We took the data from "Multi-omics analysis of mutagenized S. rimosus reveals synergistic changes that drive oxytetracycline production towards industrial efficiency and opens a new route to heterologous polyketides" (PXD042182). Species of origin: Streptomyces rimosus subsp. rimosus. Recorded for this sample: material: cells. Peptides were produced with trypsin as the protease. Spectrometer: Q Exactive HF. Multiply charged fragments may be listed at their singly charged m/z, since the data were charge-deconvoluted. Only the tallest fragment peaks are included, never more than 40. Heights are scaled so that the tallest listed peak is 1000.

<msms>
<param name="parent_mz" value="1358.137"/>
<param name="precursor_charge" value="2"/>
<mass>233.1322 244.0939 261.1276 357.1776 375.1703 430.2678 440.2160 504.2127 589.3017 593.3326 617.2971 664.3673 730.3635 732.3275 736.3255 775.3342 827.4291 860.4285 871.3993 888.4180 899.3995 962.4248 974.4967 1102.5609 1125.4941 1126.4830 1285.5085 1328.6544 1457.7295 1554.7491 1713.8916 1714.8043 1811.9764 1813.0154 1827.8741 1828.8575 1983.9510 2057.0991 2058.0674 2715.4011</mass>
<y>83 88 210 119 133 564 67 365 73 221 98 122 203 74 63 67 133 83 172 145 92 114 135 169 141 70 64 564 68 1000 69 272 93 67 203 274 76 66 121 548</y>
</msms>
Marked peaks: {"a2": 233.1322, "internal NE": 244.0939, "b2": 261.1276, "internal LNE": 357.1776, "b3": 375.1703, "y4": 430.2678, "b4-CH4SO": 440.2160, "b4": 504.2127, "a5": 589.3017, "y5": 593.3326, "b5": 617.2971, "y6": 664.3673, "b6": 732.3275, "y7": 827.4291, "b8-NH3": 871.3993, "b8": 888.4180, "y8": 974.4967, "y10": 1102.5609, "y12": 1328.6544, "y14": 1554.7491, "y15": 1714.8043, "y16": 1827.8741, "y18": 1983.9510}
Proposed peptide: M[Oxidation]LNEIDGVLC[Carbamidomethyl]PEPEGAFYAYPSVK (secure, 99%)
PTMs: oxidation on M1 and carbamidomethylation on C10
Monoisotopic mass: 2714.2608 Da
Bonds covered: 15 of 23
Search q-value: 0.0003
Species: Streptomyces rimosus
Observed mass: 2714.259 Da
Order not shown by the fragments: M1-L2, G7-V8, P11-E12, P13-E14, G15-A16, P21-K24